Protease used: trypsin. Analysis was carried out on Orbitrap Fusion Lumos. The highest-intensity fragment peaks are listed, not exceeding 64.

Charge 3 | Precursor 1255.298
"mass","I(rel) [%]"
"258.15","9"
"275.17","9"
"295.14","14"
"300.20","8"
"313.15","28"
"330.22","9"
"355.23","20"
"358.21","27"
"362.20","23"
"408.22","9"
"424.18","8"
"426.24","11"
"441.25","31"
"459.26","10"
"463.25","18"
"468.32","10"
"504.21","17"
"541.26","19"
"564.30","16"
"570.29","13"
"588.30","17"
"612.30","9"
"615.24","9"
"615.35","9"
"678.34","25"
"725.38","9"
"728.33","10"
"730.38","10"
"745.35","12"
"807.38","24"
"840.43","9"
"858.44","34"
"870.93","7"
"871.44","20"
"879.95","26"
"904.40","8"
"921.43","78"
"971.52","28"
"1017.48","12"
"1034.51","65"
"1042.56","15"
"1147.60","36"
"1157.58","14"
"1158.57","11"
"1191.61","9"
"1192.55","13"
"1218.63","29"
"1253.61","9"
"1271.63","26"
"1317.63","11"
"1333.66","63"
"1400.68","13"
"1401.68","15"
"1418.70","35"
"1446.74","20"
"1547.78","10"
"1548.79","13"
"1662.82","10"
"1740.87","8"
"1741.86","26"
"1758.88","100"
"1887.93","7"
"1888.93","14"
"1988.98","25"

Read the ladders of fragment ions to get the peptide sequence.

Precursor neutral mass is 3762.872 Da (m/z 1255.298, charge state 3+).

y series, C-terminal residue first, counted from water plus a proton (19.018):
y2 275.17: +256.15 = a mass that would fit K + Q
y3 362.20: +87.03 = S
y4 463.25: +101.05 = T
y5 564.30: +101.05 = T
y6 678.34: +114.04 = N
y7 807.38: +129.04 = E
y8 921.43: +114.05 = N
y9 1034.51: +113.08 = L/I
y10 1147.60: +113.09 = L/I
y11 1218.63: +71.03 = A
y12 1333.66: +115.03 = D
y13 1446.74: +113.08 = L/I
y14 1547.78: +101.04 = T
y16 1758.88: +211.10 = a mass that would fit N + P
y17 1887.93: +129.05 = E
y18 1988.98: +101.05 = T
How far from the last y ion to MH+? 1774.90 = a gap, not read here

b ladder (N-terminus first), start = proton (1.007):
b? 355.23: +354.22 = a gap, not read here
b? 468.32: +113.09 = L/I
b? 615.35: +147.03 = M(+15.99)
b? 730.38: +115.03 = D
b? 858.44: +128.06 = Q
b? 971.52: +113.08 = L/I
b? 1042.56: +71.04 = A
b? 1157.58: +115.02 = D
b? 1271.63: +114.05 = maybe N, or G + G
b? 1418.70: +147.07 = F
b? 1662.82: +244.12 = a mass that would fit F + P, or L/I + M

Across the two ladders, b 1662.82 to the complement of y 1988.98: 113.09 = L/I

Partial sequence: (354.22 Da)LM[Oxidation]DQLAD(114.05 Da)F(244.12 Da)LTE(211.10 Da)TLDALLNENTTS(256.15 Da). Any L could be I.

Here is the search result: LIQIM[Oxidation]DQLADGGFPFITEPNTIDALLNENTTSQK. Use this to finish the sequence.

- LIQ: calculated 354.227, observed 354.22
- GG: calculated 114.043, observed 114.05
- PF: calculated 244.121, observed 244.12
- PN: calculated 211.096, observed 211.10
- QK: calculated 256.154, observed 256.15
The peptide's calculated mass is 3762.866 Da.

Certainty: very strong, 99%
Peak labels:
- 258.15: y2-NH3
- 275.17: y2
- 295.14: internal-PNT-H2O
- 313.15: internal-PNT
- 355.23: b3
- 358.21: internal-PFI
- 362.20: y3
- 426.24: internal-PNTI
- 459.26: internal-PFIT
- 463.25: y4
- 468.32: b4
- 504.21: internal-QIM[Oxidation]D
- 541.26: internal-PNTID
- 564.30: y5
- 588.30: internal-PFITE
- 612.30: internal-PNTIDA
- 615.35: b5
- 678.34: y6
- 730.38: b6
- 807.38: y7
- 840.43: b7-H2O
- 858.44: b7
- 870.93: y16-H2O++
- 871.44: y16-NH3++
- 879.95: y16++
- 904.40: y8-NH3
- 921.43: y8
- 971.52: b8
- 1017.48: y9-NH3
- 1034.51: y9
- 1042.56: b9
- 1147.60: y10
- 1157.58: b10
- 1218.63: y11
- 1253.61: b12-H2O
- 1271.63: b12
- 1333.66: y12
- 1400.68: b13-H2O
- 1401.68: b13-NH3
- 1418.70: b13
- 1446.74: y13
- 1547.78: y14
- 1548.79: y14 iso1
- 1662.82: b15
- 1740.87: y16-H2O
- 1741.86: y16-NH3
- 1758.88: y16
- 1887.93: y17
- 1888.93: y17 iso1
- 1988.98: y18